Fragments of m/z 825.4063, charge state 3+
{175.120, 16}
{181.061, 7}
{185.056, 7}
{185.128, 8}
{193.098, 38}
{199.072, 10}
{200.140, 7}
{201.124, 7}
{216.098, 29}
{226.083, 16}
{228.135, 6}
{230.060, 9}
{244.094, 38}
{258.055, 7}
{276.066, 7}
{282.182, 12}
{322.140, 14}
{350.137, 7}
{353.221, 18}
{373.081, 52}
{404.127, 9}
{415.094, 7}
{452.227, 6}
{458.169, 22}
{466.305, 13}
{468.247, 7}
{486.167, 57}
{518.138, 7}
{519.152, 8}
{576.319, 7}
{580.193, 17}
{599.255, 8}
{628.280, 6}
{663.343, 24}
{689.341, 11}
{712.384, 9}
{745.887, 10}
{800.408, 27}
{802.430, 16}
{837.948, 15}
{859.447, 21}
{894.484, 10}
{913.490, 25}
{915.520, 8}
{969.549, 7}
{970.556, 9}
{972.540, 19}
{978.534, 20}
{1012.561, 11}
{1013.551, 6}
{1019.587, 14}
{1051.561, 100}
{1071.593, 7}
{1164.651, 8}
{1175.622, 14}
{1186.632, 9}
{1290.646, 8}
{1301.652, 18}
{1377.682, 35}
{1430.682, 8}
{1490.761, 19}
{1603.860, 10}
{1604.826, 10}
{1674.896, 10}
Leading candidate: NEC[Carbamidomethyl]DPALALLSDYVLHSSSNLR (prob. 99%)
Modifications: carbamidomethylation on C3; Chemical formula: C105H168N30O37S; Precursor error: +2.6 ppm; Matched intensity: 43%; Backbone bonds with an ion: 16 of 21; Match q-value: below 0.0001; Source protein: 26S proteasome non-ATPase regulatory subunit 2 (A0A8R1WNQ0); Protein positions: 438-459; Protein's organism: Bombyx mori
Fragment assignments: y1 at 175.120; y5 at 576.319; y6 at 663.343; y7 at 800.408; y8 at 913.490; y9 at 1012.561; y10 at 1175.622; y11 at 1290.646; y12 at 1377.682; y12^2+ at 689.341; y13 at 1490.761; y13^2+ at 745.887; y14 at 1603.860; y14^2+ at 802.430; y15 at 1674.896; y15^2+ at 837.948; y16^2+ at 894.484; y18^2+ at 978.534; b2 at 244.094; b3 at 404.127; b4 at 519.152; b2-18 at 226.083; a2 at 216.098; PAL internal at 282.182; PALA internal at 353.221; PALAL internal at 466.305

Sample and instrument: Sample origin: Bombyx mori. Experimental condition: material: whole animal; time: pupa, day 3 post-pupation; stage: pupa. Cleaved with trypsin. For these measurements the instrument was Orbitrap Exploris 480 and fragmentation was done by HCD.